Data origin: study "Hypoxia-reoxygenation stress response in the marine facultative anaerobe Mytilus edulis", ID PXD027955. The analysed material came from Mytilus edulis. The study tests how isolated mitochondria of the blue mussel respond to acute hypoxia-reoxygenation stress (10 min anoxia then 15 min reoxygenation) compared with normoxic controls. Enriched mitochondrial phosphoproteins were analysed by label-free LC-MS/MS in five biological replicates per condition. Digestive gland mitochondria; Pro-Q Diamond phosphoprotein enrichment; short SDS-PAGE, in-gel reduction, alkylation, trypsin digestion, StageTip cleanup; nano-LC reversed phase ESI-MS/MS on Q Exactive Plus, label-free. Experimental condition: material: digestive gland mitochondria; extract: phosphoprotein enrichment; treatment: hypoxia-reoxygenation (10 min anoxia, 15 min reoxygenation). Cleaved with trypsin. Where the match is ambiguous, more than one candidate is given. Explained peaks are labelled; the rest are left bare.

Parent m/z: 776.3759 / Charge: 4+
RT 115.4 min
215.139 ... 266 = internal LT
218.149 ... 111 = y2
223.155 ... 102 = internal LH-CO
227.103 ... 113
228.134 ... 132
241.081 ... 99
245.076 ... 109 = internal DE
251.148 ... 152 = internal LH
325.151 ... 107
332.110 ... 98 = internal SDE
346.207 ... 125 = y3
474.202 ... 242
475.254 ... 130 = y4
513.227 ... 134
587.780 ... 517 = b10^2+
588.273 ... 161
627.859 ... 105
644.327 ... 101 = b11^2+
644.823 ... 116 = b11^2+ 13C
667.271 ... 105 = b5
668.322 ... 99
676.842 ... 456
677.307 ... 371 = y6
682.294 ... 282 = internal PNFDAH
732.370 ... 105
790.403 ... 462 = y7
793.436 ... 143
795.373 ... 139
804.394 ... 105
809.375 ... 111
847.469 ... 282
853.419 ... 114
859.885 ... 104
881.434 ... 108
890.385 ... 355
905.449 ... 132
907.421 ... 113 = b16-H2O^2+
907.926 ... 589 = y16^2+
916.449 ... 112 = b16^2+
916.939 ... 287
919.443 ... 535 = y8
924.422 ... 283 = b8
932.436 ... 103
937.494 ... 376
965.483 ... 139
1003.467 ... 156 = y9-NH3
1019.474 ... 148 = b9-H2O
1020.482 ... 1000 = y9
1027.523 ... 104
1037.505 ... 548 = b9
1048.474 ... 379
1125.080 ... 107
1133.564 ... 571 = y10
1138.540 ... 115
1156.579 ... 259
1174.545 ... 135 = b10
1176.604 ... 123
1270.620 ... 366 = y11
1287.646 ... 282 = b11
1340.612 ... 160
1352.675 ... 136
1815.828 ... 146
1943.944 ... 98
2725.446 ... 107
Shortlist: {"KMDEYVASLHLPNFDAHLTELSDEQAK at M+1": 0.80, "KMDEYVASLHLPN(+0.98)FDAHLTELSDEQAK": 0.10}